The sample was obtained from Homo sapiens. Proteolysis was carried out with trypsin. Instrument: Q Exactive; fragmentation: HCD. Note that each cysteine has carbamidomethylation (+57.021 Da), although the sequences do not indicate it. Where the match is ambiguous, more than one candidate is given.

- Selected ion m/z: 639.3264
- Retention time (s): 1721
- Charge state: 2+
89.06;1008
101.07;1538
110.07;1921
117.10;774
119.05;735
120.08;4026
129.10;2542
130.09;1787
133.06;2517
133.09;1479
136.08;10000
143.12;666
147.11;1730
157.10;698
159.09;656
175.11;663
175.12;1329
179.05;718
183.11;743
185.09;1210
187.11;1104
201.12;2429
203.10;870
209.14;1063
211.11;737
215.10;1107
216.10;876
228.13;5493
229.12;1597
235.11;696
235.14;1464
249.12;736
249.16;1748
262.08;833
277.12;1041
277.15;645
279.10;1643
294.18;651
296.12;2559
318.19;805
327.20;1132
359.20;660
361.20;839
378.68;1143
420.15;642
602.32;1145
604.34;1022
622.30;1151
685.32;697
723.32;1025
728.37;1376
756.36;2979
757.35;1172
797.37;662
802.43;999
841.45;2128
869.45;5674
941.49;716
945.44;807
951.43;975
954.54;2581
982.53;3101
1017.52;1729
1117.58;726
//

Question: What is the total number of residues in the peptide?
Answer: Residues: 11.

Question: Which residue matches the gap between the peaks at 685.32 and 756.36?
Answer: The step is 71.04; alanine (A) has residue mass 71.04 and matches it.

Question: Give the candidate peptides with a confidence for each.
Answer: TSRPENAIIYN
ID confidence: confident, 99%

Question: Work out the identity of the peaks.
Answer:
- Y immonium, 136.08
- b8, 869.45
- b9, 982.53
- b7, 756.36
- a9, 954.54
- y2, 296.12
- y1, 133.06
- a8, 841.45
- y2-NH3, 279.10
- a7, 728.37
- b7²⁺, 378.68
- b6, 685.32